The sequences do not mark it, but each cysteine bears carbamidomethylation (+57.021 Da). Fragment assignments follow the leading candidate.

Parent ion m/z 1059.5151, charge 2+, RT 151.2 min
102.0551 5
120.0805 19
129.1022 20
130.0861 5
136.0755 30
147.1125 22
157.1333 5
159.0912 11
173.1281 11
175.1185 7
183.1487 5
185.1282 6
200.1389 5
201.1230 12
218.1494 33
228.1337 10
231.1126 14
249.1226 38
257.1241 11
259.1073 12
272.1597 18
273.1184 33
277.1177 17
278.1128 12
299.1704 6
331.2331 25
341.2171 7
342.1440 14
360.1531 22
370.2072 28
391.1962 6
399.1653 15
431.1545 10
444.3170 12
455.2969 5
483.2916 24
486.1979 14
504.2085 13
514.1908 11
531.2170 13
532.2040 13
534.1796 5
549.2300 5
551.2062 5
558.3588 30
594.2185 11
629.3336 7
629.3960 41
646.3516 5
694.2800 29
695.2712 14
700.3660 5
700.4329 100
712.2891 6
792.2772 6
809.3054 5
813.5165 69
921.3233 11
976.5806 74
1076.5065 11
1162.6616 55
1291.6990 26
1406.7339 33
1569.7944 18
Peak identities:
mz,ion
147.1125,y1
218.1494,y2
331.2331,y3
444.3170,y4
558.3588,y5
629.3960,y6
700.4329,y7
813.5165,y8
976.5806,y9
1162.6616,y10
1291.6990,y11
646.3516,y11^2
1406.7339,y12
1569.7944,y13
277.1177,b2
549.2300,b5
712.2891,b6
129.1022,y1-H2O
130.0861,y1-NH3
200.1389,y2-H2O
201.1230,y2-NH3
259.1073,b2-H2O
360.1531,b3-H2O
531.2170,b5-H2O
532.2040,b5-NH3
694.2800,b6-H2O
695.2712,b6-NH3
809.3054,b7-H2O
102.0551,a1
249.1226,a2
157.1333,int(IA-CO)
185.1282,int(IA)
228.1337,int(NL)
257.1241,int(AAN)
273.1184,int(TGN)
278.1128,int(NY)
299.1704,int(ANL)
341.2171,int(NLI)
370.2072,int(IAAN)
431.1545,int(DEW)
594.2185,int(YDEW)
120.0805,immonium F
136.0755,immonium Y
159.0912,immonium W
Leading candidate: EFTGNYDEWYIAANLIAK [99%]
Precursor error: +2.4 ppm | Matched intensity: 82% | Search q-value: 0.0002

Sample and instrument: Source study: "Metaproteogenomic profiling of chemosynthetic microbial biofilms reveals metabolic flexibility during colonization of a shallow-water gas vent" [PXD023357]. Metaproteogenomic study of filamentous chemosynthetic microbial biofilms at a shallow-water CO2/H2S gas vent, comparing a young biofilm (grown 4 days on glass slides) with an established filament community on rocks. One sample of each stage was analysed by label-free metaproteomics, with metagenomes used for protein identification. Sample details: organism: microbial mat metagenome (Epsilon- and Gammaproteobacteria); material: filamentous microbial biofilm; setting: shallow-water marine gas vent, about 3 m depth; extract: total protein, Laemmli buffer and urea, in-gel trypsin digest; method: label-free nanoLC-MS/MS, C18, Q Exactive HF, data-dependent acquisition. The peptides come from proteins digested with trypsin.